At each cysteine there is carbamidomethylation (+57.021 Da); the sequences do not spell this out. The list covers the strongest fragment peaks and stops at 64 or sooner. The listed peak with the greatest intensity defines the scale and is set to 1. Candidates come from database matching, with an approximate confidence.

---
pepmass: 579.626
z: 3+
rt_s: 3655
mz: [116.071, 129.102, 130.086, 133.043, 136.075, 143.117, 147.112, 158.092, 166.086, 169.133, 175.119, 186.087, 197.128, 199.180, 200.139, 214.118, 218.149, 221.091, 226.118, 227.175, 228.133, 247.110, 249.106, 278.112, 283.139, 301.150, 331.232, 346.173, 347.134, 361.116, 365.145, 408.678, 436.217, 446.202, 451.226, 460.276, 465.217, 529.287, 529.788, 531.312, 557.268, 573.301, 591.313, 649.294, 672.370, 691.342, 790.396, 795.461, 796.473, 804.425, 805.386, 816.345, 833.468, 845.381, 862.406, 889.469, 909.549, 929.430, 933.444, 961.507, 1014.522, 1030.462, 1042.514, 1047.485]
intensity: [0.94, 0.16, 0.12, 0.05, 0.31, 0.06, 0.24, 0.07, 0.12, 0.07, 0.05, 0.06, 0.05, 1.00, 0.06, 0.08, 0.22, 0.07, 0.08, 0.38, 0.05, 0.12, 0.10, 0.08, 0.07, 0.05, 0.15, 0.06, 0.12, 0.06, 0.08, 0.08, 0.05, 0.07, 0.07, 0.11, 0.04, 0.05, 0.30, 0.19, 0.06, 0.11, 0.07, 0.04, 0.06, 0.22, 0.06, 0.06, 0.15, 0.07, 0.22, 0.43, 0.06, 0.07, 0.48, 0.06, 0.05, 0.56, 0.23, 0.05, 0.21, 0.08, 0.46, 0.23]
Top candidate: IIYGGSVNAGNCAELAK
Conf.: secure
Calculated monoisotopic mass: 1735.8563 Da
Cleavages seen: 12 of 16
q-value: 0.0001
Order not shown by the fragments: Y3-S6
Assigned peaks: 129.102 [y(1)-H2O], 130.086 [y(1)-NH3], 133.043 [C(cam) immonium], 136.075 [Y immonium], 147.112 [y(1)], 158.092 [internal-NA-CO], 186.087 [internal-NA], 199.180 [a(2)], 200.139 [y(2)-H2O], 214.118 [internal-VN], 218.149 [y(2)], 221.091 [internal-YG], 227.175 [b(2)], 278.112 [internal-YGG], 283.139 [internal-SVN-H2O], 301.150 [internal-SVN], 331.232 [y(3)], 346.173 [y(6)^2+], 361.116 [internal-CAE], 365.145 [internal-YGGS], 460.276 [y(4)], 531.312 [y(5)], 573.301 [b(6)-H2O], 591.313 [b(6)], 672.370 [b(7)-H2O], 691.342 [y(6)], 804.425 [b(8)], 805.386 [y(7)], 845.381 [y(8)-NH3], 862.406 [y(8)], 933.444 [y(9)], 1030.462 [y(10)-NH3], 1047.485 [y(10)]

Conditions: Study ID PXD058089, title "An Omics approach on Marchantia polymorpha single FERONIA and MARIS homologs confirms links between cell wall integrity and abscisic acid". The sample derives from Marchantia polymorpha. Conditions of this sample: run type: fraction series; material: thallus with rhizoids; pooled conditions: Tak-1, Tak-2, Mpfer-1, Mpmri-1; extract: strong cation exchange fractionation; fraction: SCX fraction 5. The protein sample was treated with trypsin for digestion. Which instrument and fragmentation? Q Exactive Plus and HCD.